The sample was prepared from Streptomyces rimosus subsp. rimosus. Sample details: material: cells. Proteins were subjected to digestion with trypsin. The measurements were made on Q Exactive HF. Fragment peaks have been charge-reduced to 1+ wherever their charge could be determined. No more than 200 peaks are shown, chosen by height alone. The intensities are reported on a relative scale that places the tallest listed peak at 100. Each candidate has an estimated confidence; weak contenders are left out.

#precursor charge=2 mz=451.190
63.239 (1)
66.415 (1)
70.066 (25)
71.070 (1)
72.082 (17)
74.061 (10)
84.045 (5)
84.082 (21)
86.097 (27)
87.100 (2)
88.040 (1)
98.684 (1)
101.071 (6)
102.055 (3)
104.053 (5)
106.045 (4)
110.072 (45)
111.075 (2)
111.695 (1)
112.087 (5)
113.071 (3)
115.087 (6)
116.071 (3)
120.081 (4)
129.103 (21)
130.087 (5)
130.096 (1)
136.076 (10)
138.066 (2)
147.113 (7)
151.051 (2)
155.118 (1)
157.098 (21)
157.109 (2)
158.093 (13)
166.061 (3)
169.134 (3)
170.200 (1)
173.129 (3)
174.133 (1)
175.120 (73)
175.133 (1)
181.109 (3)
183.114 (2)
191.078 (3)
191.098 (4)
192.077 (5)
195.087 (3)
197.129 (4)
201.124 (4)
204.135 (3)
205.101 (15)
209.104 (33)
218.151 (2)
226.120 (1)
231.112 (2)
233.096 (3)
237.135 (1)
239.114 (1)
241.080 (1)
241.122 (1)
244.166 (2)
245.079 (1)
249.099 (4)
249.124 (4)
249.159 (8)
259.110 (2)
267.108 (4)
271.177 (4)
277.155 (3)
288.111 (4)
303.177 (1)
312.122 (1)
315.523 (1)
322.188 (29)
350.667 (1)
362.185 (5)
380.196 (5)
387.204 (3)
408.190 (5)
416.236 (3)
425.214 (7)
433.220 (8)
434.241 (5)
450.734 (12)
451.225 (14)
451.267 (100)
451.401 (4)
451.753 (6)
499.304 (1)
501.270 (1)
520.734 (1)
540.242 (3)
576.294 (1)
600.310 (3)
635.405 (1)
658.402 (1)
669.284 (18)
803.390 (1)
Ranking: {"TMEDSYR": "good, 90%"}
Modifications: none | Intensity explained: 24% | Bonds covered: 4 of 6 | Taxon: Streptomyces rimosus
Explained peaks:
74.061  a1
84.045  imm(E-H2O)
88.040  imm(D)
102.055  imm(E)
104.053  imm(M)
112.087  imm(R-NH3)
136.076  imm(Y)
157.109  y1-H2O
158.093  y1-NH3
175.120  y1
205.101  a2
233.096  b2
408.190  y3-NH3
425.214  y3
540.242  y4
669.284  y5